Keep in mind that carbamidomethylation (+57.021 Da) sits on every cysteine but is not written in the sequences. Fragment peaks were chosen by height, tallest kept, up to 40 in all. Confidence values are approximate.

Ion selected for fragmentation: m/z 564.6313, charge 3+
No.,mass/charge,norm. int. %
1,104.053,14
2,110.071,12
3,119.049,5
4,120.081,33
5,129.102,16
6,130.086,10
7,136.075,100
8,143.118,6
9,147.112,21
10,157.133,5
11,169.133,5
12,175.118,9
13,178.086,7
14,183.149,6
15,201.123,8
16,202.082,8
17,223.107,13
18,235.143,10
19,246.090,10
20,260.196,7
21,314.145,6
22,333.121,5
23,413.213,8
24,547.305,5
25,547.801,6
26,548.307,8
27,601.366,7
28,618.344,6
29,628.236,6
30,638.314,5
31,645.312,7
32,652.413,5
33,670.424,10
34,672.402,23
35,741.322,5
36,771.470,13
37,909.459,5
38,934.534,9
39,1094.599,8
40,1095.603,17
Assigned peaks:
147.112 y1
260.196 y2
601.366 y5
672.402 y6
771.470 y7
934.534 y8
618.344 y11++
129.102 y1-H2O
130.086 y1-NH3
628.236 b6-NH3
741.322 b7-NH3
246.090 NM internal
314.145 ANQ internal
413.213 VANQ internal
104.053 imm. M
136.075 imm. Y
What it could be:
- LNDNMGIYVANQVIK (very high, 99%)
PTMs: none
Molecular formula: C74H122N20O23S
Calculated mass: 1690.8712 Da
Precursor mass error: +0.5 ppm

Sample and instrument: Sample details: organism: microbial mat metagenome (Epsilon- and Gammaproteobacteria); material: filamentous microbial biofilm; setting: shallow-water marine gas vent, about 3 m depth; extract: total protein, Laemmli buffer and urea, in-gel trypsin digest; method: label-free nanoLC-MS/MS, C18, Q Exactive HF, data-dependent acquisition. Peptides were produced with trypsin as the protease.